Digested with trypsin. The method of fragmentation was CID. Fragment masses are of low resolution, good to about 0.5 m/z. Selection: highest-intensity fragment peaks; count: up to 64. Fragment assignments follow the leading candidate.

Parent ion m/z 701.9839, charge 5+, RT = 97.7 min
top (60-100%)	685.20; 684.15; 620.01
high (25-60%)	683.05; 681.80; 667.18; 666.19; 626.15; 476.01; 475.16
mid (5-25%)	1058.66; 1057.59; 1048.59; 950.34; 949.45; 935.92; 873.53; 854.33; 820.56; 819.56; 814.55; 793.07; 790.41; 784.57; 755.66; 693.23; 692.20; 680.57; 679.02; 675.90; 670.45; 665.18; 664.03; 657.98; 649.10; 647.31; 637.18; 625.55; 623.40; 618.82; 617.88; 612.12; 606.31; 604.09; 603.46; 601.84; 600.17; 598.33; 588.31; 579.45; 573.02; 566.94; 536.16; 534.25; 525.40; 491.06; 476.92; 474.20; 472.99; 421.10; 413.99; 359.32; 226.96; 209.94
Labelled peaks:
| m/z | ion |
|---|---|
| 784.57 | y7 |
| 604.09 | y10++ +FFQ |
| 647.31 | y11++ +S |
| 1048.59 | b11 |
| 949.45 | b10 or b20++ |
Sequence: VGLVAPVDVVVPPGNTGLDPSQTSFFQVLNIPTK
Confidence: low